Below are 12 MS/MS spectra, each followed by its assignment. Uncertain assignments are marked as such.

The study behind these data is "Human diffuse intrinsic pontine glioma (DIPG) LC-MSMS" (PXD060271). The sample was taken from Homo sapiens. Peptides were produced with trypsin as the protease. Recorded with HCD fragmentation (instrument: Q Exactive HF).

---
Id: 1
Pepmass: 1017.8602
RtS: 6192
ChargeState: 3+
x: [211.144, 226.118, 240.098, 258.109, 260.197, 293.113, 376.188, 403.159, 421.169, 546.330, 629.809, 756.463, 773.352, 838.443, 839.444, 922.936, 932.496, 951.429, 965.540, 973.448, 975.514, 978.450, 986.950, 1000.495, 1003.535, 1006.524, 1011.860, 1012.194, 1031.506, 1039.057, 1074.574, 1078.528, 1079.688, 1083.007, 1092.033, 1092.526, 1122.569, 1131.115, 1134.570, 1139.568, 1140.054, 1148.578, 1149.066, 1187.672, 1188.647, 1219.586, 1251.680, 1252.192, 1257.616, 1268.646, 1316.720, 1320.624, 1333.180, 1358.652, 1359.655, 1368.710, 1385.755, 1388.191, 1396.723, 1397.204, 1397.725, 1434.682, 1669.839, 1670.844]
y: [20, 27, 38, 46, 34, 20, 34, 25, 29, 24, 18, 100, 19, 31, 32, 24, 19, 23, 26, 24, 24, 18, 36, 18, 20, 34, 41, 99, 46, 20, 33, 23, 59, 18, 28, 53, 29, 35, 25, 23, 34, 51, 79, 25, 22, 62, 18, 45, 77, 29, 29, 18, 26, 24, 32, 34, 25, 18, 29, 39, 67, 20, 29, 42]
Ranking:
1. EQYEQILAFVQGTVAEGAPIIPISAQLK, carrying a potassium ion in place of a proton (+37.956 Da) at an undetermined site, probability 0.40
What each peak is:
int. GAP	226.118
b2-H2O	240.098
b2	258.109
y2	260.197
b3-H2O	403.159
b3	421.169
y5	546.330
y7	756.463
b6-H2O	773.352
y19^2+	965.540
p-H2O^3+	1011.860
p-NH3^3+	1012.194
y20^2+	1039.057
y21^2+	1074.574
y10	1079.688
b9	1122.569
y22^2+	1131.115
y23^2+	1187.672
y24^2+	1251.680
y24^2+ isotope	1252.192
y26^2+	1397.725

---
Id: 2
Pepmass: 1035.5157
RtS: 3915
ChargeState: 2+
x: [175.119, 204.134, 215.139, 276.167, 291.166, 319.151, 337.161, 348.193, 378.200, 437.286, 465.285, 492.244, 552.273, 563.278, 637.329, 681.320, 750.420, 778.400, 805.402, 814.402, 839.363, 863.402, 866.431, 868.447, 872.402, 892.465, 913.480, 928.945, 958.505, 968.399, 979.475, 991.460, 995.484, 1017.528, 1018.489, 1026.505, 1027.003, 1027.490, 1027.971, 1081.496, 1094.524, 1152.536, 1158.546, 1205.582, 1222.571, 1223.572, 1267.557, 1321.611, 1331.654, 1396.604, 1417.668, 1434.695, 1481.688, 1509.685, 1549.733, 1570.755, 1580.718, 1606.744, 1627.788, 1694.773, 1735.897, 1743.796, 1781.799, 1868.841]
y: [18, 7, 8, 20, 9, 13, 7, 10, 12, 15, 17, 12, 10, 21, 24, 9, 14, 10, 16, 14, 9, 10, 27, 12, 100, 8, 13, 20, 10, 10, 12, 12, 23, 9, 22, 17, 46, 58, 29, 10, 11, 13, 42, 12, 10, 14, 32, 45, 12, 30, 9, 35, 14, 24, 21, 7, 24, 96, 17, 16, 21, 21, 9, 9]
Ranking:
1. AIHERGEAVC[Carbamidomethyl]PTC[Carbamidomethyl]NVVTR selected as M+1, probability 0.30
What each peak is:
y1	175.119
y2	276.167
p-NH3^2+	1026.505
p-NH3^2+ isotope	1027.003
y10	1205.582
b15	1694.773

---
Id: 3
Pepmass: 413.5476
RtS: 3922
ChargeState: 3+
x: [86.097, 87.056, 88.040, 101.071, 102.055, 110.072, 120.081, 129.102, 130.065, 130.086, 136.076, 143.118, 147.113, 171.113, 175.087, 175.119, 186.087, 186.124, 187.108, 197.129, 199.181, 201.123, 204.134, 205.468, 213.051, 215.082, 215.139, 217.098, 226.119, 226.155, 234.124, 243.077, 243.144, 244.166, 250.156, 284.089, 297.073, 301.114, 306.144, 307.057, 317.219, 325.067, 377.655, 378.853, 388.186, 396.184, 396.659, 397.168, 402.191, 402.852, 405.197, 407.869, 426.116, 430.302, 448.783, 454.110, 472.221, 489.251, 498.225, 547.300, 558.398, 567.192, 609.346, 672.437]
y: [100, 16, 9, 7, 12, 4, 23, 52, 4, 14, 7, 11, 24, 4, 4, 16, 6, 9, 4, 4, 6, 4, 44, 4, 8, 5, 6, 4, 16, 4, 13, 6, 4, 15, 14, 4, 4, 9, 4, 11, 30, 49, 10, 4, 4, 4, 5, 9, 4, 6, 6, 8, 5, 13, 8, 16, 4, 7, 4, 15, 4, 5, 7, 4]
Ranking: unidentified

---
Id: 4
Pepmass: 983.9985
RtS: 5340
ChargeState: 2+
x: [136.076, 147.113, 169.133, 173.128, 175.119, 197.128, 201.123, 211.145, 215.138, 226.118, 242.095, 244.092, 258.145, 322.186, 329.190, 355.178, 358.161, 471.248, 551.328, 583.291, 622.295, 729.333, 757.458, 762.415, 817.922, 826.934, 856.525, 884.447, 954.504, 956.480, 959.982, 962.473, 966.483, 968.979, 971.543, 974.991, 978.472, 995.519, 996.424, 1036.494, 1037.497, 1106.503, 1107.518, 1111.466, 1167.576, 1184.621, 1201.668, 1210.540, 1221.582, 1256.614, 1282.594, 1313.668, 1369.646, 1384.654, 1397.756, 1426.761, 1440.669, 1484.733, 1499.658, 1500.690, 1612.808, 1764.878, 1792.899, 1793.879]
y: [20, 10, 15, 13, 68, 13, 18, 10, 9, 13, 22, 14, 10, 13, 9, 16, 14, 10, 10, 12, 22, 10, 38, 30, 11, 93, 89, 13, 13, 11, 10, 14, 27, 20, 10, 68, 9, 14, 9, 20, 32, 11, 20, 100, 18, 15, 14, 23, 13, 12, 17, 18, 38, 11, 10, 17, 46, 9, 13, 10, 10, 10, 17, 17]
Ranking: none found

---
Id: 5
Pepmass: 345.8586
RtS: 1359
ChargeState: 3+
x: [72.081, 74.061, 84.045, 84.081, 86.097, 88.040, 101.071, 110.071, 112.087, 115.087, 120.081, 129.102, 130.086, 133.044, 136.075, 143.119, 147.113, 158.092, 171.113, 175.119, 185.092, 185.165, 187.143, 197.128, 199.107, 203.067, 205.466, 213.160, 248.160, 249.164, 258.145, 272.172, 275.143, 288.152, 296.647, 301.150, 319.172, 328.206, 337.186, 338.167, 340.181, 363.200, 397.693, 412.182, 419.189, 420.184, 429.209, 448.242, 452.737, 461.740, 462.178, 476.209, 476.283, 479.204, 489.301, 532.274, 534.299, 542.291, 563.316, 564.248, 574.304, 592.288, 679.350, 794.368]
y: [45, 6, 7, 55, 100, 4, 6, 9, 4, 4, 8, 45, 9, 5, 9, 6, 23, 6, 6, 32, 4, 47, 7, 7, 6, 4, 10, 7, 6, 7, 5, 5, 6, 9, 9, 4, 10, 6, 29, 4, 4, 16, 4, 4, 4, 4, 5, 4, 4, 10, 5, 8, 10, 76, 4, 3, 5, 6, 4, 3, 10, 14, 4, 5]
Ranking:
1. IKDHIQN[Ammonia-loss]GK, probability 0.45
2. IKDHIQ[Ammonia-loss]NGK, probability 0.25
The peaks do not settle the modification site.
What each peak is for the first candidate:
y1^2+	74.061
immonium Q-NH3	84.045
immonium K-NH3	84.081
immonium L/I	86.097
immonium D	88.040
immonium Q	101.071
immonium H	110.071
y1-H2O	129.102
y1-NH3	130.086
y1	147.113
y3	301.150
y6^2+	340.181
y7^2+	397.693
y4-NH3	412.182
y4	429.209
y8-H2O^2+	452.737
y8^2+	461.740
y5	542.291
y6	679.350
y7	794.368

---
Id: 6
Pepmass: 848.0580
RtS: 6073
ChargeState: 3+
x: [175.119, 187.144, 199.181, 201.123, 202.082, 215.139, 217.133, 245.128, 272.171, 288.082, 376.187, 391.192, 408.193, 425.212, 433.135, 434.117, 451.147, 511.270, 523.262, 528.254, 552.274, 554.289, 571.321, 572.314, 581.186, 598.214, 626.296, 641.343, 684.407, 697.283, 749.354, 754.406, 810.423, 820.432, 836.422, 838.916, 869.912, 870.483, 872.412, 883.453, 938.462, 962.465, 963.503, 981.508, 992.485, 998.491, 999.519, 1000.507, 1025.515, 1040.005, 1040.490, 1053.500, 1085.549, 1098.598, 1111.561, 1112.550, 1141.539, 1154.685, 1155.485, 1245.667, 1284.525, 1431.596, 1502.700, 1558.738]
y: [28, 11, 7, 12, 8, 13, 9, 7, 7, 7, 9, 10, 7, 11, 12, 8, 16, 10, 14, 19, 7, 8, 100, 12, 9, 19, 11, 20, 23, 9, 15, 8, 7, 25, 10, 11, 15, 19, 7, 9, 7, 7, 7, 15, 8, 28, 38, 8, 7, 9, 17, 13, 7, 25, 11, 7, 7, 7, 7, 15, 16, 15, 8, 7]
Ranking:
1. N[Ammonia-loss]GEFELMHVDEFIDELLHSER, probability 0.65
What each peak is:
y1	175.119
int. FID	376.187
y3	391.192
y4	528.254
y5	641.343
y6	754.406
y14^2+	869.912
y7	883.453
y8	998.491
y9	1111.561
b10	1155.485
b11	1284.525
b12	1431.596
y12	1502.700

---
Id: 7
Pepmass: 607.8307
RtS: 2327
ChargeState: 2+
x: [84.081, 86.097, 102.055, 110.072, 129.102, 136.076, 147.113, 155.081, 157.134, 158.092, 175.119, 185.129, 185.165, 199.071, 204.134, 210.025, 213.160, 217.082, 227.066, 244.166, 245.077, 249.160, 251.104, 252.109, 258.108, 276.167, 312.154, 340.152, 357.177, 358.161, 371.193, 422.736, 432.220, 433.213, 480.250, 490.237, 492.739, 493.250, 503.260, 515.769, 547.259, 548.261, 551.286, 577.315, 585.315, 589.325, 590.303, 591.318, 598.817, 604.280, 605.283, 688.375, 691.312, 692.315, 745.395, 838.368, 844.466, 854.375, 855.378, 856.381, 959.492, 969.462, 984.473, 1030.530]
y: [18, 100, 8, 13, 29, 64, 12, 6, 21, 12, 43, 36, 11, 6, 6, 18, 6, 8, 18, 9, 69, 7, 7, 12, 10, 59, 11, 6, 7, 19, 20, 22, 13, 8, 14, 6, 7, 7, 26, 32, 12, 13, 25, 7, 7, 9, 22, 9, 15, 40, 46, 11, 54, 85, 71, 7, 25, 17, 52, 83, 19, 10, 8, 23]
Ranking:
1. LAADVGK[Carbamidomethyl]AGAER, probability 0.75
What each peak is:
immonium L/I	86.097
immonium E	102.055
a2	157.134
y1-NH3	158.092
y1	175.119
b2	185.129
int. AAD	258.108
int. AADV	357.177
b4	371.193
y8^2+	422.736
y4	432.220
y9^2+	480.250
y5	503.260
y10^2+	515.769
y11^2+	551.286
y6	688.375
y7	745.395
y8	844.466
y9	959.492
y10	1030.530

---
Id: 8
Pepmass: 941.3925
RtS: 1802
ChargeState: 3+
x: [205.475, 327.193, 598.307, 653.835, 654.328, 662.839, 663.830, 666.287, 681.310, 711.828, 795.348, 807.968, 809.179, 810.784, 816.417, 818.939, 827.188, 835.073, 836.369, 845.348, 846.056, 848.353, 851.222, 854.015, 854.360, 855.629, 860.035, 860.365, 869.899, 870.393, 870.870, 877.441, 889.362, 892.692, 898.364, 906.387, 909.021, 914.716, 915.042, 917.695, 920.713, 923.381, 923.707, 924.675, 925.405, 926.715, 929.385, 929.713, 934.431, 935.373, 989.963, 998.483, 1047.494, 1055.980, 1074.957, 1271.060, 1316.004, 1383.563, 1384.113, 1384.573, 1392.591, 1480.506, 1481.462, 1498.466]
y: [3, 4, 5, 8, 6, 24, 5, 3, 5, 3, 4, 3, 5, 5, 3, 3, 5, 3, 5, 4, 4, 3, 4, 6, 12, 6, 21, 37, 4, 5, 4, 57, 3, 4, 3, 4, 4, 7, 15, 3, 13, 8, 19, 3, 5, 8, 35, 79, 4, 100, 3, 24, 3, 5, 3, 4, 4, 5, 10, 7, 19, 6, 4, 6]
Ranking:
1. EDGNEEDKENQGDETQGQQPPQRR, carrying a calcium ion in place of two protons (+37.947 Da) at an undetermined site, probability 0.40
What each peak is:
y5^2+	327.193
y10^2+	598.307
y11-H2O^2+	653.835
y11-NH3^2+	654.328
y11^2+	662.839
y12-NH3^2+	711.828
b7-H2O	809.179
b7	827.188
y15^2+	869.899
y16-H2O^2+	925.405
y16^2+	934.431
p-H2O^3+	935.373
y17-NH3^2+	989.963
y17^2+	998.483
y18-NH3^2+	1047.494
y18^2+	1055.980
b23-NH3^2+	1316.004
b13-NH3	1481.462
b13	1498.466

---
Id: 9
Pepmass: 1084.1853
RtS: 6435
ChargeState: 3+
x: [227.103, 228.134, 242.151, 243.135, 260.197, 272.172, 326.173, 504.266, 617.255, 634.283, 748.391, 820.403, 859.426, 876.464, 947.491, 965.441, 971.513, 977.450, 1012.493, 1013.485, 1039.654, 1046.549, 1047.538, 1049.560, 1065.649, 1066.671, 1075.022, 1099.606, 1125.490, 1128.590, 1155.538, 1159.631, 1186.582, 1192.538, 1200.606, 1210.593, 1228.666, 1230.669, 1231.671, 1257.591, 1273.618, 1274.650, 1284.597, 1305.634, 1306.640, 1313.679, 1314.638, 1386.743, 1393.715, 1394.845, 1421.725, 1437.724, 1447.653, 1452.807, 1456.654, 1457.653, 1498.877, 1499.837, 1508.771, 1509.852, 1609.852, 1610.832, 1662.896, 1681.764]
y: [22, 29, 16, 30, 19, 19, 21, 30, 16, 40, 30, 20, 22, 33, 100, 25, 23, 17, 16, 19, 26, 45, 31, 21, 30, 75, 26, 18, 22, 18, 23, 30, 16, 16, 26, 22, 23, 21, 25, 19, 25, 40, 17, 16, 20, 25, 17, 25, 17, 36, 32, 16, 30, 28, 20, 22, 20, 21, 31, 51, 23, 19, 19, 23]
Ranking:
1. LNNYEPFSPEVYGETSFDLVAQMIDEIK selected as M+2, probability 0.90
Theoretical neutral mass: 3247.5271 Da; Cleavages seen: 13 of 27; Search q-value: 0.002; Source protein: Histone-lysine N-methyltransferase, H3 lysine-79 specific (DOT1L, Q8TEK3); Residues the ladder does not order: L1-N2, N3-E5, P6-S8, P9-T15, M23-I24, D25-E26, I27-K28
What each peak is:
b2	228.134
y2	260.197
int. PEV	326.173
y4	504.266
b5-NH3	617.255
b5	634.283
y6	748.391
y7-NH3	859.426
y7	876.464
y8	947.491
b8	965.441
y9	1046.549
y10	1159.631
y11	1274.650
y12	1421.725
y13	1508.771

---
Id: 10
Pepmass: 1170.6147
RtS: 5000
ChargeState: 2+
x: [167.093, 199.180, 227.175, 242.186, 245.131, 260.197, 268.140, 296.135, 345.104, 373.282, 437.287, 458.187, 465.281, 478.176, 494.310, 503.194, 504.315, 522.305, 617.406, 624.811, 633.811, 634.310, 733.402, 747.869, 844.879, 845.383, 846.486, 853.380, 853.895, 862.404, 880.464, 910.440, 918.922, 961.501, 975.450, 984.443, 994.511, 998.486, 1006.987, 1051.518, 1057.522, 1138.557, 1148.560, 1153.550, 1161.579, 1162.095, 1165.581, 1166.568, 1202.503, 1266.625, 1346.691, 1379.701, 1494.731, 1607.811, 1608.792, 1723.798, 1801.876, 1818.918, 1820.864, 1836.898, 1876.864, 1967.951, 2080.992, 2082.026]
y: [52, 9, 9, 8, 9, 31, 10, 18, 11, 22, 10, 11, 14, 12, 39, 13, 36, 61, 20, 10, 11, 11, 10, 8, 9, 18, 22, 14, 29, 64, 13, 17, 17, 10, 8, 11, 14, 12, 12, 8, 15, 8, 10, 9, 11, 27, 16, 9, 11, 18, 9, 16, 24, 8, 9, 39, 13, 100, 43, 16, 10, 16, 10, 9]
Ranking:
1. IITH[Carbamidomethyl]PNFNGNTLDNDIMLIK, probability 0.90
Theoretical neutral mass: 2339.1944 Da; Cleavages seen: 16 of 19; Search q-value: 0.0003; Source protein: Trypsin (P00761); Residues the ladder does not order: P5-N6, I19-K20
What each peak is:
a2	199.180
b2	227.175
y2-H2O	242.186
int. IM	245.131
y2	260.197
int. TH[Carbamidomethyl]-CO	268.140
int. TH[Carbamidomethyl]	296.135
int. DND	345.104
y3	373.282
int. LDND	458.187
a4	494.310
y4	504.315
b4	522.305
y5	617.406
b11-H2O^2+	624.811
b11^2+	633.811
b11^2+ isotope	634.310
b6	733.402
b13^2+	747.869
y7	846.486
b15-NH3^2+	853.895
b15^2+	862.404
b7	880.464
b16-NH3^2+	910.440
y8	961.501
b17-H2O^2+	975.450
b8	994.511
y17-NH3^2+	998.486
y17^2+	1006.987
b9	1051.518
y18^2+	1057.522
b10-NH3	1148.560
p-H2O^2+	1161.579
p-NH3^2+	1162.095
b10	1165.581
b11	1266.625
y12	1346.691
b12	1379.701
b13	1494.731
y14	1607.811
b14	1608.792
b15	1723.798
y16-NH3	1801.876
y16	1818.918
b16	1836.898
b17	1967.951
b18	2080.992

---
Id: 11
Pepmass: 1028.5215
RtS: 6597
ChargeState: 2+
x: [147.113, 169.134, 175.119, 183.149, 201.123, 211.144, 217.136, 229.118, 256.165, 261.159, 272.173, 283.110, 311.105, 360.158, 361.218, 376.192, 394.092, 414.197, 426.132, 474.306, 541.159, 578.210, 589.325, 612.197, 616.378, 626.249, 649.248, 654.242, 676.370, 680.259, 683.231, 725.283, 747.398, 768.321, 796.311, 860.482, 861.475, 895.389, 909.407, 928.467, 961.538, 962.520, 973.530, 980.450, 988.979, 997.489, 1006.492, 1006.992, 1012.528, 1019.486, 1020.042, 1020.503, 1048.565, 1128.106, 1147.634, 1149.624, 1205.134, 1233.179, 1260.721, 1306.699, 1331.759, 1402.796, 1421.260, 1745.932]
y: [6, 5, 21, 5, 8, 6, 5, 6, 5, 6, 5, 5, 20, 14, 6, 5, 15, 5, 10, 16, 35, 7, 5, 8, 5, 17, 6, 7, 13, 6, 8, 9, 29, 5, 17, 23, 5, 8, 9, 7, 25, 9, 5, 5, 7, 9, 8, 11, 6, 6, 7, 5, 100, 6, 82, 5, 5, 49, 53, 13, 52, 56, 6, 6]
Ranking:
1. FM[Dioxidation]DDIAALVSTIASDIVSR, probability 0.90
Theoretical neutral mass: 2055.0194 Da; Cleavages seen: 16 of 18; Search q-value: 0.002; Source protein: Dedicator of cytokinesis protein 7 (DOCK7, Q96N67); Residues the ladder does not order: F1-M2, V17-S18
What each peak is:
y1	175.119
int. DI-CO	201.123
int. DI	229.118
int. IAA	256.165
a2	283.110
b2	311.105
y3	361.218
int. M[Dioxidation]DD	394.092
b3	426.132
y4	474.306
b4	541.159
y5	589.325
a5	626.249
b5	654.242
y6	676.370
b6	725.283
y7	747.398
a7	768.321
b7	796.311
y8	860.482
b8	909.407
y9	961.538
y10	1048.565
y11	1147.634
y12	1260.721
y13	1331.759
y14	1402.796
y17	1745.932

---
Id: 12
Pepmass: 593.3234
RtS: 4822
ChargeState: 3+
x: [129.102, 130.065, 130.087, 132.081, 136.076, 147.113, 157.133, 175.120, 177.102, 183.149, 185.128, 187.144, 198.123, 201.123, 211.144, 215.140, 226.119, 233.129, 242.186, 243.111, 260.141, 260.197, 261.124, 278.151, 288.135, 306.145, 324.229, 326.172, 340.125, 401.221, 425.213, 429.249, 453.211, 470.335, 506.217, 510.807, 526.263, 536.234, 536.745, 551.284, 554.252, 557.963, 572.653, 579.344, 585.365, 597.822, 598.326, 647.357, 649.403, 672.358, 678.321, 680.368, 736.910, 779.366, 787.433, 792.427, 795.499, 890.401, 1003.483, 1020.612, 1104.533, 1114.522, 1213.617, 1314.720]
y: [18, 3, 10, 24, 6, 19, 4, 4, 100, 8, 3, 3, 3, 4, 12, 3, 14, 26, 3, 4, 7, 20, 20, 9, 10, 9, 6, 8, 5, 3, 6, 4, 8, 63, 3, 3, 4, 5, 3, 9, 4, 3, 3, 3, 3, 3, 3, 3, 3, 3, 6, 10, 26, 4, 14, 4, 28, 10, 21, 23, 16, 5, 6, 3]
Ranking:
1. [Carbamidomethyl]-FTISDHPQPIDPLLK, probability 0.85
Theoretical neutral mass: 1776.9410 Da; Cleavages seen: 11 of 14; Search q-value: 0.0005; Source protein: Cullin-associated NEDD8-dissociated protein 1 (CAND1, Q86VP6); Residues the ladder does not order: S4-D5, P7-Q8, P9-I10
What each peak is:
y1-H2O	129.102
y1-NH3	130.087
y1	147.113
a1	177.102
int. PI-CO	183.149
y3^2+	187.144
int. PQ-CO	198.123
int. IS	201.123
int. PI	211.144
int. TI	215.140
int. PQ	226.119
y2-H2O	242.186
y2	260.197
a2	278.151
b2-H2O	288.135
b2	306.145
int. PLL	324.229
int. PID	326.172
int. SDH	340.125
b3-H2O	401.221
int. ISDH	453.211
y4	470.335
y9^2+	510.807
int. PQPID	551.284
y10^2+	579.344
y5	585.365
y12^2+	680.368
y13^2+	736.910
y14^2+	787.433
y7	795.499
y9	1020.612